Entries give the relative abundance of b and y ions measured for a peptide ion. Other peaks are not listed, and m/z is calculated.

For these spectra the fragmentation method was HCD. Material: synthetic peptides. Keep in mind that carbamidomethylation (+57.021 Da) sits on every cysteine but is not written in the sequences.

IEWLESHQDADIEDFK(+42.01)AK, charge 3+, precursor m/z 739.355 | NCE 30
147.113 | 130 y(1) / 243.134 | 1000 b(2) / 268.166 | 20 y(4)++ / 388.255 | 430 y(3) / 429.213 | 360 b(3) / 535.324 | 630 y(4) / 650.351 | 500 y(5) / 662.794 | 170 b(11)++
671.340 | 30 b(5) / 729.847 | 140 y(12)++ / 773.363 | 200 y(13)++ / 779.393 | 690 y(6) / 837.884 | 250 y(14)++ / 892.477 | 210 y(7) / 894.426 | 340 y(15)++ / 895.431 | 90 b(7)
987.466 | 660 y(16)++ / 1007.504 | 180 y(8) / 1023.489 | 80 b(8) / 1051.987 | 130 y(17)++ / 1078.542 | 80 y(9) / 1138.516 | 90 b(9) / 1193.568 | 130 y(10) / 1209.553 | 50 b(10)
1321.627 | 80 y(11) / 1324.580 | 400 b(11) / 1437.664 | 30 b(12)

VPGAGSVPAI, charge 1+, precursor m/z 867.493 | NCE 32
197.128 | 120 b(2) / 203.139 | 60 y(2) / 254.150 | 60 b(3) / 300.192 | 760 y(3) / 325.187 | 180 b(4) / 382.208 | 200 b(5) / 399.260 | 120 y(4) / 469.241 | 1000 b(6)
568.309 | 860 b(7) / 665.362 | 20 b(8) / 736.399 | 60 b(9) / 768.425 | 160 y(9)

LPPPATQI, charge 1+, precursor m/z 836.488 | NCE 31
211.144 | 150 b(2) / 260.160 | 10 y(2) / 308.197 | 70 b(3) / 361.208 | 20 y(3) / 405.250 | 20 b(4) / 476.287 | 40 b(5) / 529.298 | 110 y(5) / 577.334 | 30 b(6)
626.351 | 1000 y(6) / 705.393 | 60 b(7) / 723.404 | 650 y(7)

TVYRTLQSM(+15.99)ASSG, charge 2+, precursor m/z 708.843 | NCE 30
163.071 | 310 y(2) / 201.123 | 380 b(2) / 250.103 | 190 y(3) / 321.140 | 50 y(4) / 431.743 | 100 b(7)++ / 468.176 | 30 y(5) / 475.259 | 180 b(8)++ / 520.288 | 170 b(4)
548.776 | 210 b(9)++ / 555.208 | 80 y(6) / 584.295 | 150 b(10)++ / 621.336 | 90 b(5) / 734.420 | 390 b(6) / 862.478 | 1000 b(7) / 949.510 | 260 b(8) / 1053.499 | 40 y(10)
1096.546 | 290 b(9) / 1167.583 | 310 b(10) / 1216.563 | 170 y(11) / 1254.615 | 100 b(11)

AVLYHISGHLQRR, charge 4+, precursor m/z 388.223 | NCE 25
171.113 | 150 b(2) / 175.119 | 60 y(1) / 286.685 | 10 y(4)++ / 368.544 | 1000 y(9)+++ / 383.725 | 30 y(6)++ / 422.899 | 430 y(10)+++ / 427.241 | 320 y(7)++ / 459.279 | 10 y(3)
460.593 | 940 y(11)+++ / 483.783 | 630 y(8)++ / 493.616 | 190 y(12)+++ / 552.313 | 860 y(9)++ / 633.844 | 370 y(10)++ / 690.386 | 20 y(11)++

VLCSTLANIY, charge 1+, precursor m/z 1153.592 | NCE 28
213.160 | 70 b(2) / 295.165 | 100 y(2) / 373.190 | 280 b(3) / 561.270 | 330 b(5) / 674.354 | 290 b(6) / 745.391 | 390 b(7) / 972.518 | 1000 b(9)

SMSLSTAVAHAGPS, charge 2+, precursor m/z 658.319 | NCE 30
106.050 | 40 y(1) / 203.103 | 300 y(2) / 219.080 | 580 b(2) / 260.124 | 60 y(3) / 306.112 | 600 b(3) / 331.161 | 80 y(4) / 419.196 | 80 b(4) / 449.225 | 40 y(10)++
468.220 | 380 y(5) / 506.228 | 50 b(5) / 539.257 | 410 y(6) / 638.326 | 530 y(7) / 709.363 | 460 y(8) / 777.381 | 20 b(8) / 810.410 | 490 y(9) / 897.442 | 1000 y(10)
985.477 | 40 b(10) / 1010.527 | 210 y(11) / 1056.514 | 40 b(11) / 1097.559 | 510 y(12) / 1113.536 | 80 b(12)

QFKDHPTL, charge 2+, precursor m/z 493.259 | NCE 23
132.102 | 670 y(1) / 233.150 | 190 y(2) / 276.134 | 80 b(2) / 330.202 | 1000 y(3) / 427.711 | 580 b(7)++ / 467.261 | 110 y(4) / 656.315 | 460 b(5) / 710.383 | 290 y(6)

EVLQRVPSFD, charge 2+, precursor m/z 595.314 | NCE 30
134.045 | 120 y(1) / 229.118 | 480 b(2) / 281.113 | 580 y(2) / 342.202 | 50 b(3) / 363.219 | 30 b(6)++ / 368.145 | 70 y(3) / 455.261 | 20 b(8)++ / 465.198 | 920 y(4)
470.261 | 40 b(4) / 481.259 | 140 y(8)++ / 564.266 | 100 y(5) / 626.362 | 310 b(5) / 720.367 | 430 y(6) / 725.430 | 660 b(6) / 848.426 | 570 y(7) / 909.515 | 320 b(8)
961.510 | 1000 y(8) / 1056.584 | 30 b(9) / 1060.579 | 20 y(9)

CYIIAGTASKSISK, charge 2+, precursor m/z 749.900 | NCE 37
147.113 | 90 y(1) / 234.145 | 130 y(2) / 324.101 | 1000 b(2) / 347.229 | 40 y(3) / 434.261 | 130 y(4) / 437.185 | 580 b(3) / 550.269 | 40 b(4) / 562.356 | 100 y(5)
649.388 | 100 y(6) / 720.425 | 70 y(7) / 821.473 | 40 y(8) / 878.494 | 220 y(9) / 949.531 | 290 y(10) / 1062.615 | 200 y(11) / 1175.699 | 70 y(12)

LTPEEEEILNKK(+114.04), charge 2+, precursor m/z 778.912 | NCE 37
215.139 | 230 b(2) / 261.156 | 680 y(1) / 389.251 | 1000 y(2) / 503.294 | 890 y(3) / 616.378 | 780 y(4) / 671.846 | 170 y(10)++ / 699.320 | 160 b(6) / 729.462 | 410 y(5)
858.504 | 240 y(6) / 987.547 | 180 y(7) / 1116.589 | 310 y(8) / 1245.632 | 220 y(9) / 1342.685 | 160 y(10)

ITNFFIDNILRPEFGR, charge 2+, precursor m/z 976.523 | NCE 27
175.119 | 180 y(1) / 329.182 | 40 b(3) / 476.250 | 70 b(4) / 551.312 | 1000 y(9)++ / 605.304 | 30 y(5) / 608.825 | 60 y(10)++ / 623.319 | 90 b(5) / 665.367 | 30 y(11)++
736.403 | 60 b(6) / 738.902 | 50 y(12)++ / 761.405 | 140 y(6) / 812.436 | 80 y(13)++ / 851.430 | 220 b(7) / 860.956 | 30 b(14)++ / 869.457 | 50 y(14)++ / 874.489 | 50 y(7)
919.981 | 50 y(15)++ / 965.473 | 50 b(8) / 1078.557 | 90 b(9) / 1101.616 | 430 y(9) / 1191.641 | 40 b(10) / 1216.643 | 40 y(10) / 1329.727 | 30 y(11) / 1777.927 | 60 b(15)

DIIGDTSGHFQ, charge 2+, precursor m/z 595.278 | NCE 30
147.076 | 180 y(1) / 229.118 | 800 b(2) / 294.145 | 60 y(2) / 342.202 | 90 b(3) / 399.224 | 20 b(4) / 431.204 | 110 y(3) / 481.222 | 140 y(9)++ / 488.225 | 110 y(4)
575.257 | 140 y(5) / 676.305 | 200 y(6) / 791.332 | 190 y(7) / 848.353 | 1000 y(8) / 961.437 | 380 y(9)